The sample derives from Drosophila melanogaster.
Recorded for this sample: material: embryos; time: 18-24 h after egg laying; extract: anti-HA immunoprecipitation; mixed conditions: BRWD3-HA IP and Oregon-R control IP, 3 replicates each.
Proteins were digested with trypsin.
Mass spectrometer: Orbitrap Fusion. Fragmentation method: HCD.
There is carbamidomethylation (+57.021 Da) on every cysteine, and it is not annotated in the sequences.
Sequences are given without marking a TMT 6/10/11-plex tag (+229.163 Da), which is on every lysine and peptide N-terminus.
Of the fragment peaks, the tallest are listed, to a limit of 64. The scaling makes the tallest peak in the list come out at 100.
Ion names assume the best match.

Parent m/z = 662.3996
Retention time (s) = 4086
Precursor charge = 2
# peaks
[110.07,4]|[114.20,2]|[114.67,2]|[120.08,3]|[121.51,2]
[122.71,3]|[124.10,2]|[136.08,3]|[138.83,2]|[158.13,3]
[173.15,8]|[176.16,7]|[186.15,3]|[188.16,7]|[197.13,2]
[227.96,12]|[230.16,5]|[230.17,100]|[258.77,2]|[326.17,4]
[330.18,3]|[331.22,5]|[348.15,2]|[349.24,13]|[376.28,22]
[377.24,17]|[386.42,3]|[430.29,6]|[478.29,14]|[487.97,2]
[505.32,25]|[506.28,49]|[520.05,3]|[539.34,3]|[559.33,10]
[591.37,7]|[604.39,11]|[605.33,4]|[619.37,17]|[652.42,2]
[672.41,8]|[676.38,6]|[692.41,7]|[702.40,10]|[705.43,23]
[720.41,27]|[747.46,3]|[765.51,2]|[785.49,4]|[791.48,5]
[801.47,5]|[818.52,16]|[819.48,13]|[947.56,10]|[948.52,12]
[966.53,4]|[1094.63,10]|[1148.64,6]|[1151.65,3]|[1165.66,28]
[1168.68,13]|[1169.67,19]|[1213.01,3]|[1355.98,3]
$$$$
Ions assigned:
- y1+ +K, 376.28
- y2+ +E, 505.32
- y3+ +V, 604.39
- y4+ +T, 705.43
- y5+ +L, 818.52
- y6+ +E, 947.56
- b1+ +F, 377.24
- b2+ +E, 506.28
- b3+ +L, 619.37
- b4+ +T, 720.41
- b5+ +V, 819.48
- b6+ +E, 948.52
- b4-H2O+, 702.40
- b5-H2O+, 801.47
- a1+, 349.24
- a2+, 478.29
- a3+, 591.37
- a4+, 692.41
- a5+, 791.48
- imm(F), 120.08
- whole tag, 230.17
Candidates, best first:
#1 FELTVEK, probability 99%
PTMs: only the fixed ones
Chemical formula: C56[13C]8H104N10[15N]2O17
Theoretical neutral mass: 1322.7851 Da
Error: -0.4 ppm
Intensity explained: 64%
Bonds covered: 6 of 6
Measured neutral mass: 1322.785 Da